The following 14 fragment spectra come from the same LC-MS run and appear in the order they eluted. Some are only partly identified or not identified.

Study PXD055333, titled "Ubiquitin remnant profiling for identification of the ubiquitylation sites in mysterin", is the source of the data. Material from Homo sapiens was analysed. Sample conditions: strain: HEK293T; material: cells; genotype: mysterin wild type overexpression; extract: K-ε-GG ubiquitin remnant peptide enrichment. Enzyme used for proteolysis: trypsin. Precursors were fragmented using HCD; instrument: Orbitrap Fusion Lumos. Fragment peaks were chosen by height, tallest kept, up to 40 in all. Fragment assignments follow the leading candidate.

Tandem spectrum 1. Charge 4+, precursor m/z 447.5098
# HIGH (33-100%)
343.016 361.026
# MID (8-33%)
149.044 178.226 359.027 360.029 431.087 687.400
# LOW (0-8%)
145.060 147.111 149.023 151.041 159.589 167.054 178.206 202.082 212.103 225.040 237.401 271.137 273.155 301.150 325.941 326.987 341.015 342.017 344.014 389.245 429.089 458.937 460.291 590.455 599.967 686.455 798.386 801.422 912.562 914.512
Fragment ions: b2 145.06; y1 147.11; b3 202.08; a4 273.16; b4 301.15; y2 389.25; y3 460.29; y5 686.46; y11^2 687.40; y7 912.56
Best candidate: SGGVLPNIHPELLAK[+114.0429]K [fairly confident, 85%]; or anything else [doubtful, 15%]
Modified residues: a diglycine remnant of ubiquitin on K15
Precursor error: -0.0 ppm
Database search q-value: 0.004
Organism: Homo sapiens
Measured neutral mass: 1786.010 Da

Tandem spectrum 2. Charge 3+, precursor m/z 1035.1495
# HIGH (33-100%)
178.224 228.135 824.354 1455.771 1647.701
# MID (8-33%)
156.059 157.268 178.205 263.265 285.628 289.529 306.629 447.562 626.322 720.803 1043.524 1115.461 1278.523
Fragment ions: b2 228.14; y15^2 824.35; b8 1043.52; y10 1115.46; y11 1278.52; b12 1455.77; y15 1647.70
Best candidate: LNVC[+57.0215]VSK[+114.0429]QPAIMPGQSYGLEDGSC[+57.0215]SYK via the M+1 peak [tentative, 60%]; or anything else [tentative, 40%]
Measured neutral mass: 3102.427 Da (M+1 peak)

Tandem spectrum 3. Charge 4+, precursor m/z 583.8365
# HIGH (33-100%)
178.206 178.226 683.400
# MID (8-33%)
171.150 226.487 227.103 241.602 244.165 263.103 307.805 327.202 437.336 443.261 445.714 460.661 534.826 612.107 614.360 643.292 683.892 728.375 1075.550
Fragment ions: a2 171.15; y2 244.17; int VVQ 327.20; y8^2 534.83; y5 614.36; y11^2 683.40
Best candidate: VVVQVLAEEPEAVLK[+114.0429]GAK[+114.0429]PK [doubtful, 25%]; or anything else [leaning, 75%]
Measured neutral mass: 2331.317 Da

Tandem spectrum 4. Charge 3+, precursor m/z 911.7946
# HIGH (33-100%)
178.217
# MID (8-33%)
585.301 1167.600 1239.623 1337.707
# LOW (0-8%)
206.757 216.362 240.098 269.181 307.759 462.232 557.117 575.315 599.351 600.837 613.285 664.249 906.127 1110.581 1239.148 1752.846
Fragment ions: b2-NH3 240.10; y4 462.23; y5 575.32; int PDTEAV 613.29; precursor-NH3^3 906.13; y10 1110.58; y11 1167.60; y13 1337.71
Best candidate: QQPDTEAVLN[+0.9840]GK[+114.0429]GLGTGTLYIAESR [fairly confident, 85%]; or anything else [doubtful, 15%]
Modified residues: deamidation on N10 and a diglycine remnant of ubiquitin on K12
Precursor error: +0.1 ppm
Organism: Homo sapiens
Measured neutral mass: 2732.362 Da

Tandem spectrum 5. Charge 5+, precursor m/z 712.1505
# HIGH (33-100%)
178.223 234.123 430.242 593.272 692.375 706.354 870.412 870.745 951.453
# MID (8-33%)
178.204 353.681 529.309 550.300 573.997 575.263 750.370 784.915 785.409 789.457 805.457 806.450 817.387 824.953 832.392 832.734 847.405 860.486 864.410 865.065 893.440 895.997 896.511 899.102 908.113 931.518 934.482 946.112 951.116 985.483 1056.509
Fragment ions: y7^2 353.68; y6-H2O 575.26; y6 593.27; y7 706.35; y8-H2O 817.39; b6 864.41; y16-H2O^2 870.41
Best candidate: K[+114.0429]SEIEYYAMLAKTGVHHYSGNNIELGTAC[+57.0215]GK via the M+1 peak [tentative, 55%]; or anything else [tentative, 45%]
Measured neutral mass: 3555.716 Da (M+1 peak)

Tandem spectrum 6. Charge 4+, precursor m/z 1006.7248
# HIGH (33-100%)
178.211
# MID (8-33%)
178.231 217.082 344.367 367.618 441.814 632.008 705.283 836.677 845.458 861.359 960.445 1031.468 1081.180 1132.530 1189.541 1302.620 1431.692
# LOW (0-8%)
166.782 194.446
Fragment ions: b2 217.08; y6 960.45; y7 1031.47; y8 1132.53; y9 1189.54; y10 1302.62; y11 1431.69
Best candidate: SEIEYYAMLAK[+114.0429]TGVHHYSGNNIELGTAC[+57.0215]GK[+114.0429]YYR [doubtful, 30%]; or anything else [leaning, 70%]
Measured neutral mass: 4022.870 Da

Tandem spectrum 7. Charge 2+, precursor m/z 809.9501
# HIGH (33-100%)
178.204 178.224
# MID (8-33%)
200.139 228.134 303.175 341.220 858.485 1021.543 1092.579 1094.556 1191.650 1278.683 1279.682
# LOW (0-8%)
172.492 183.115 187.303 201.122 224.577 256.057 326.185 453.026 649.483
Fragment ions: int LS-H2O 183.12; a2 200.14; int LS 201.12; b2 228.13; y2 303.18; b3 341.22; y8 858.49; y9 1021.54; y10 1092.58; y11 1191.65; y12 1278.68; y12 isotope 1279.68
Best candidate: NLLSVAYKN[+0.9840]VVGGQR [fairly confident, 85%]; or anything else [doubtful, 15%]
Modified residues: deamidation on N9
Precursor error: +1.1 ppm
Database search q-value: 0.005
Organism: Homo sapiens
Measured neutral mass: 1617.886 Da

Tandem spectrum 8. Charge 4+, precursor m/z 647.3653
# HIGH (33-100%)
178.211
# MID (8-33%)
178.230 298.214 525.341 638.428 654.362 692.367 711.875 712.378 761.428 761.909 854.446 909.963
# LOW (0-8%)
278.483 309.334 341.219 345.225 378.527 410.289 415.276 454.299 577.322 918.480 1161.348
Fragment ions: b3 298.21; int ILN 341.22; b5 525.34; b6 638.43; y10^2 654.36; y11^2 711.88; y11^2 isotope 712.38; y14^2 854.45; y15-NH3^2 909.96; y15^2 918.48
Best candidate: IAILNIIQGEVDPTQVHK[+114.0429]SLQR [fairly confident, 90%]
Modified residues: a diglycine remnant of ubiquitin on K18
Precursor error: +1.2 ppm
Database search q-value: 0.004
Measured neutral mass: 2585.432 Da

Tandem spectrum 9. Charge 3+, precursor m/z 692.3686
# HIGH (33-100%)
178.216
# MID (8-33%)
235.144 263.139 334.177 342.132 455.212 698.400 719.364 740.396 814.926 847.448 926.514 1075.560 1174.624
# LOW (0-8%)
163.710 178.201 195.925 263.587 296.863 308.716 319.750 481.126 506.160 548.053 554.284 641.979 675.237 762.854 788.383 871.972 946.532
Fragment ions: a2 235.14; b2 263.14; b3 334.18; int PED 342.13; int LPED 455.21; int PEDLV 554.28; y5 719.36; b7 788.38; y13^2 814.93; y6 847.45; y7 946.53; y8 1075.56; y9 1174.62
Best candidate: VYALPEDLVEVKPK[+114.0429]MVM [fairly confident, 85%]; or VYALPEDLVEVK[+114.0429]PKMVM [doubtful, 10%]
Positional isomers that this scan does not fully resolve.
Modified residues: a diglycine remnant of ubiquitin on K14
Precursor error: -0.1 ppm
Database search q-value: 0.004
Organism: Homo sapiens
Measured neutral mass: 2074.084 Da

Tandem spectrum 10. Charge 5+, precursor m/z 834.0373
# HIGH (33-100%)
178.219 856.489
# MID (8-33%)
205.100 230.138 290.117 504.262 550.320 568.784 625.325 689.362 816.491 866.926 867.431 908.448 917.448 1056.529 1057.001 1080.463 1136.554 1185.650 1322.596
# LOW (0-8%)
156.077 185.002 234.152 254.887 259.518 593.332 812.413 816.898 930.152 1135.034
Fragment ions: b8^2 504.26; b9^2 568.78; y10^2 593.33; b10^2 625.33; b11^2 689.36; y8 856.49; y24^3 930.15; b9 1136.55; y10 1185.65
Best candidate: KLHEEEIQELQAQIQEQHVQIDVDVSK[+114.0429]PDLTAALR via the M+1 peak [tentative, 60%]; or anything else [tentative, 40%]
Measured neutral mass: 4165.150 Da (M+1 peak)

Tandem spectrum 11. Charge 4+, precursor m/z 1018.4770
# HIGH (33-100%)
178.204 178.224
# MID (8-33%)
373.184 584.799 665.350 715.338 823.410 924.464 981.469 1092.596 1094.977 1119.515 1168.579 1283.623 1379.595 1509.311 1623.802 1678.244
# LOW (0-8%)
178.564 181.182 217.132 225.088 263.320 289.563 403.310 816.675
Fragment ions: int PFQ 373.18; y11^2 584.80; y6 665.35; b6 715.34; y8 823.41; y9 924.46; b19^2 1119.52; y11 1168.58; y12 1283.62; y29^2 1678.24
Best candidate: LNDPFQPFPGNDSPKEK[+114.0429]DPEIFC[+57.0215]DPFTSATTTTNK via the M+1 peak [doubtful, 30%]; or LNDPFQPFPGNDSPK[+114.0429]EKDPEIFC[+57.0215]DPFTSATTTTNK via the M+1 peak [doubtful, 30%]; or anything else [tentative, 40%]
Positional isomers that this scan does not fully resolve.
Measured neutral mass: 4069.879 Da (M+1 peak)

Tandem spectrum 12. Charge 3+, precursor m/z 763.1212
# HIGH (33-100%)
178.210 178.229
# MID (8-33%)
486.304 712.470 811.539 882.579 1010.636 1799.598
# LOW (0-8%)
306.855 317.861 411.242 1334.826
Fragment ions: y3 486.30; y5 712.47; y6 811.54; y7 882.58; y8 1010.64; y11 1334.83
Best candidate: GGVTIAQGGVLPNIQAVLLPK[+114.0429]K [fairly confident, 85%]; or anything else [doubtful, 15%]
Modified residues: a diglycine remnant of ubiquitin on K21
Precursor error: -0.3 ppm
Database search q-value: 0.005
Measured neutral mass: 2286.342 Da

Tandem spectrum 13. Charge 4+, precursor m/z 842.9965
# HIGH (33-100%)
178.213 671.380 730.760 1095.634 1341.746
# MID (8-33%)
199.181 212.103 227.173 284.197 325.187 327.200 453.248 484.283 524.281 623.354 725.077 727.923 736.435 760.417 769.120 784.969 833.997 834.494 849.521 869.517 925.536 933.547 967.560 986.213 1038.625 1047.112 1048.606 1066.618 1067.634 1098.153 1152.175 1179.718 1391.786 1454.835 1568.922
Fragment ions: -
Best candidate: no reliable match
Measured neutral mass: 3367.957 Da

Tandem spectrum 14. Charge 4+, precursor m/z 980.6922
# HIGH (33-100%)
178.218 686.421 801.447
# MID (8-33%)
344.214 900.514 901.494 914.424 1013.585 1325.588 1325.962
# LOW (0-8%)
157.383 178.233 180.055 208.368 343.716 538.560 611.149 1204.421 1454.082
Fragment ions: y6^2 343.72; y6 686.42; y7 801.45; y8 900.51; b7 914.42
Best candidate: GLEDEQK[+114.0429]MLTESGDPEEEEEEEEELVDPLTTVR via the M+1 peak [tentative, 60%]; or anything else [tentative, 40%]
Measured neutral mass: 3918.740 Da (M+1 peak)